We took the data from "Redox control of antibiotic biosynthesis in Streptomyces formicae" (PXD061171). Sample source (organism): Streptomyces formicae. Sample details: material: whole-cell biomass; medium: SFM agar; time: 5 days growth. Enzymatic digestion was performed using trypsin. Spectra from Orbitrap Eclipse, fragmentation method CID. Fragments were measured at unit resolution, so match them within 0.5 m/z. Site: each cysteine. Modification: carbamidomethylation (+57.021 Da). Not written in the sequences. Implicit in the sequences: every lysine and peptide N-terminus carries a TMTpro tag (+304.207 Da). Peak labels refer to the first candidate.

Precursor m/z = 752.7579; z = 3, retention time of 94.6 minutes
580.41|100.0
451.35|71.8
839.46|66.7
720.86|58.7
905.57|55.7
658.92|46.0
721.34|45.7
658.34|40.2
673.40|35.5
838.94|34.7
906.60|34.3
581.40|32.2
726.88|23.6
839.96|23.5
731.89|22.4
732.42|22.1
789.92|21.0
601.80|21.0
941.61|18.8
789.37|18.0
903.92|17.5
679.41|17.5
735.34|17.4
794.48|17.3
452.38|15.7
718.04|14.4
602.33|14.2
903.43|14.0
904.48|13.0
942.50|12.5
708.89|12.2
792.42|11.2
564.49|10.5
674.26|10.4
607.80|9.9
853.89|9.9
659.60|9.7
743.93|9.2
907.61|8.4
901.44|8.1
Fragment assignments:
m/z 451.35: y1
m/z 580.41: y2
m/z 679.41: y3
m/z 794.48: y4
m/z 941.61: y5
m/z 564.49: b3
m/z 792.42: b5
m/z 905.57: b6
m/z 601.80: b9^2
m/z 658.34: b10^2
m/z 731.89: b11^2
m/z 789.92: b12^2
m/z 838.94: b13^2
m/z 903.43: b14^2
m/z 452.38: y1+i
m/z 581.40: y2+i
m/z 906.60: b6+i
m/z 942.50: y5+i
Candidate: TGTVELPAEIFDVEK
Estimated confidence: confident
Molecular formula: C90[13C]14H168N18[15N]4O32; Error: -1.2 ppm; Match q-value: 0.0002; Source protein: Large ribosomal subunit protein uL4 (rplD, A0A291QEB1); Position in protein: 14-28; Organism: Streptomyces formicae